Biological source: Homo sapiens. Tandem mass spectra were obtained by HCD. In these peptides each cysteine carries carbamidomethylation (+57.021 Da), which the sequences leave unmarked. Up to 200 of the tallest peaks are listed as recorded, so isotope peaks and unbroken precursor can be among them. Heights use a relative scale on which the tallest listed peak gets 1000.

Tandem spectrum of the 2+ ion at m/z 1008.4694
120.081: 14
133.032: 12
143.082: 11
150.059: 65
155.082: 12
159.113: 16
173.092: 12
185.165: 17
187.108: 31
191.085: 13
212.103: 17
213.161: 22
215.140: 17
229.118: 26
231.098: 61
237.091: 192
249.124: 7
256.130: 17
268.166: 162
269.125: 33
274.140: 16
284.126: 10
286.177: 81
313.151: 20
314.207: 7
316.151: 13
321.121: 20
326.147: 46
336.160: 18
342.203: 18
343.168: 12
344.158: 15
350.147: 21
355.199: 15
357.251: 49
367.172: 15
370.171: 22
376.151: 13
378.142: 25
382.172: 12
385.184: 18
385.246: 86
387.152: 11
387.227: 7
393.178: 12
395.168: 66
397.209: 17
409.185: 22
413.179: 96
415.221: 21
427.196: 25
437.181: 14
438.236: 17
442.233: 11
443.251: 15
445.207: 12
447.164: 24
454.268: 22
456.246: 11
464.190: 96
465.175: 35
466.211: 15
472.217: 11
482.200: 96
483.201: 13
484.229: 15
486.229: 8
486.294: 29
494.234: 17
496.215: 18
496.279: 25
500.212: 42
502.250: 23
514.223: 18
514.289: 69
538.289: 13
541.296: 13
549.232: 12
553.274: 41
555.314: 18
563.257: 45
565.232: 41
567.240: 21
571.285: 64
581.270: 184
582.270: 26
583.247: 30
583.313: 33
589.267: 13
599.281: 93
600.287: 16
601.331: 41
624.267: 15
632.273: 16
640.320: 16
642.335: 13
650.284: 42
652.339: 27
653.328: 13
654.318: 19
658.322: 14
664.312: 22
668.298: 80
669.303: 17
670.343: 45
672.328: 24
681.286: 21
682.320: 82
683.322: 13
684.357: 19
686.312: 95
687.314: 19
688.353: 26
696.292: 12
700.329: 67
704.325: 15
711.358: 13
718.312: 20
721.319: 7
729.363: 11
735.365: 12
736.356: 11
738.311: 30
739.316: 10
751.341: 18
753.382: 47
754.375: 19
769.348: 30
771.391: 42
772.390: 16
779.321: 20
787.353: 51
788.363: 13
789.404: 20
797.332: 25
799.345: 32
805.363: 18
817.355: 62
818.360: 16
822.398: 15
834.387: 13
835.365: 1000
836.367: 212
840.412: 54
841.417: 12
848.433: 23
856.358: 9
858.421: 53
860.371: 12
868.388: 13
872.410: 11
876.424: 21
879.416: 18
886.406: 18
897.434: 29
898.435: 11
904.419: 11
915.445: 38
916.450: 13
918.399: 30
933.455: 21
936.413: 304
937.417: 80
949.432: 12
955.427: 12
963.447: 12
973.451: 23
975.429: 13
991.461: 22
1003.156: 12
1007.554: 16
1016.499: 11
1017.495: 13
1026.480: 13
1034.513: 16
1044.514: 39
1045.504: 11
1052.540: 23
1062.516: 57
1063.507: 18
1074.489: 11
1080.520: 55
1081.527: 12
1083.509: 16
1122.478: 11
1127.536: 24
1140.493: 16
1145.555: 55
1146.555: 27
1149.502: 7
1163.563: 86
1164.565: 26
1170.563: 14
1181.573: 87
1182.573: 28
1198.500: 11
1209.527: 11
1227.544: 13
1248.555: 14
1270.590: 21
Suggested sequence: ATLVESSTSGFTPGGGGSSVSM, 99%
Modified residues: none
Molecular formula: C83H134N22O34S
Matched intensity: 53%
Cleavages seen: 16 of 21
Source protein: Nuclear autoantigenic sperm protein (NASP, P49321)
Position in protein: 672-693
Organism: Homo sapiens
Observed mass: 2014.924 Da
Residues the ladder does not order: A1-T2, G16-S19
Peak annotations: 120.081 (Imm-F), 150.059 (y1), 155.082 (b2-H2O), 159.113 (internal-SV-CO), 173.092 (b2), 185.165 (internal-LV-CO), 187.108 (internal-SV), 212.103 (internal-PGG), 213.161 (internal-LV), 215.140 (internal-TL), 229.118 (internal-VE), 237.091 (y2), 249.124 (internal-FT), 256.130 (internal-TPG), 268.166 (b3-H2O), 269.125 (internal-PGGG), 274.140 (internal-SSV), 286.177 (b3), 313.151 (internal-TPGG), 314.207 (internal-TLV), 316.151 (internal-VES), 326.147 (internal-PGGGG), 336.160 (y3), 342.203 (internal-LVE), 357.251 (a4), 385.246 (b4), 393.178 (internal-TSGF), 413.179 (internal-PGGGGS), 443.251 (internal-TLVE), 486.294 (a5), 496.279 (b5-H2O), 514.289 (b5), 549.232 (y6-H2O), 583.313 (b6-H2O), 624.267 (y7), 670.343 (b7-H2O), 681.286 (y8), 688.353 (b7), 738.311 (y9), 739.316 (y9 isotope), 771.391 (b8-H2O), 772.390 (b8-H2O isotope), 789.404 (b8), 817.355 (y10-H2O), 818.360 (y10-H2O isotope), 835.365 (y10), 836.367 (y10 isotope), 858.421 (b9-H2O), 915.445 (b10-H2O), 916.450 (b10-H2O isotope), 918.399 (y11-H2O), 933.455 (b10), 936.413 (y11), 937.417 (y11 isotope), 1062.516 (b11-H2O), 1080.520 (b11), 1081.527 (b11 isotope), 1140.493 (y13), 1163.563 (b12-H2O), 1164.565 (b12-H2O isotope), 1181.573 (b12), 1182.573 (b12 isotope), 1209.527 (y14-H2O), 1227.544 (y14)